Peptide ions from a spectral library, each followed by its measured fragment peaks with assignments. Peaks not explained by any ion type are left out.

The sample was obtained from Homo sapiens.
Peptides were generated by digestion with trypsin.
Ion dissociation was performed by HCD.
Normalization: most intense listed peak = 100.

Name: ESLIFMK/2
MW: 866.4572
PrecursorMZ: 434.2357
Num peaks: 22
120.080 3 imm(F)
129.102 12 y1-18
130.086 13 y1-17
147.112 35 y1
189.087 4 a2
199.071 9 b2-18
199.180 10 int(LI-28)
217.081 3 b2
227.175 4 int(LI)
233.164 4 int(IF-28)
251.120 16 int(FM-28)
260.143 3 y2-18
261.159 8 int(IF)
278.152 38 y2
279.117 4 int(FM)
312.155 8 b3-18
314.205 1 int(SLI)
374.241 3 int(LIF)
425.220 100 y3
538.304 44 y4
651.388 18 y5
738.419 6 y6
Confidence: high, 99%